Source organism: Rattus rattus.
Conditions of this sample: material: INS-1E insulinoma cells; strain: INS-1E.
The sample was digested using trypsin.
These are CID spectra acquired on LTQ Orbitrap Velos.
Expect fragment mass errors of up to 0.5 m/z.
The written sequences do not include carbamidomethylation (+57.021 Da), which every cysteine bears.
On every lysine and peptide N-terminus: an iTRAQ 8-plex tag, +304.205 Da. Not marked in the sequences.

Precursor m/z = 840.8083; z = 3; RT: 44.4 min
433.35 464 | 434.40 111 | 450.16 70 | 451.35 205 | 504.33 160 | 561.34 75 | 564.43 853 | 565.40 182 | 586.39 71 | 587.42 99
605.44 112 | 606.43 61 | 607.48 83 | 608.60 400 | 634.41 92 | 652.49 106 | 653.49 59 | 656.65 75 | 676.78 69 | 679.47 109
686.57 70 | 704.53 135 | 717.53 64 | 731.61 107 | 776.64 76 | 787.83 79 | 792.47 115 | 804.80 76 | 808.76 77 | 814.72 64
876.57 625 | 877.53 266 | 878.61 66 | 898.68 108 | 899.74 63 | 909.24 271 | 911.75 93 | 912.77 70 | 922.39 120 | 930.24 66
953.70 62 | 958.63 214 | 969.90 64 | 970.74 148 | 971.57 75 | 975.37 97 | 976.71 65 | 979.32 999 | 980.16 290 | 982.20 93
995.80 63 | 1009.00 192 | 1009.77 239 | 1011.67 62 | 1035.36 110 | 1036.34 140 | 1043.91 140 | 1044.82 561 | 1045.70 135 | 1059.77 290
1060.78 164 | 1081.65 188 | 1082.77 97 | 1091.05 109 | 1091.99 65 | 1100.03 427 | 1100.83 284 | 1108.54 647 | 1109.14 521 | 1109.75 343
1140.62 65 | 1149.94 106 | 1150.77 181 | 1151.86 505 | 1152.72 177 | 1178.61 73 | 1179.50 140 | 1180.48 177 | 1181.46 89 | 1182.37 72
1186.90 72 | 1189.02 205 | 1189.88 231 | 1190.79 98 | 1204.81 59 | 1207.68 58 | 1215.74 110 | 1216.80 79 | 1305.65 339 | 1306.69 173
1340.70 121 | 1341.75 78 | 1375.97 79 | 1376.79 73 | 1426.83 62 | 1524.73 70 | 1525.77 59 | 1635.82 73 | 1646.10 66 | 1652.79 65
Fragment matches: 451.35 is y1; 564.43 is y2; 679.47 is y3; 792.47 is y4; 1059.77 is y7; 1215.74 is y8; 608.60 is y8 2+; 909.24 is y14 2+; 1009.00 is y16 2+; 1044.82 is y17 2+; 433.35 is b1; 504.33 is b2; 605.44 is b3; 704.53 is b4; 876.57 is b6; 1305.65 is b10; 731.61 is b11 2+; 979.32 is b16 2+; 587.42 is b3-H2O or y13 3+; 958.63 is y15 2+ or b7-NH3; 434.40 is b1 iso1; 565.40 is y2 iso1; 877.53 is b6 iso1; 1060.78 is y7 iso1; 1216.80 is y8 iso1; 1306.69 is b10 iso1
Leading candidate: QATVGDVNTDRPGLLDLK (confidence 0.99)
Modifications: only the fixed ones | Formula: C95[13C]14H186N30[15N]2O35 | Theoretical neutral mass: 2519.4169 Da | Error: -5.5 ppm | Observed mass: 2519.403 Da | Order not shown by the fragments: G5-D6, V7-D10, P12-L14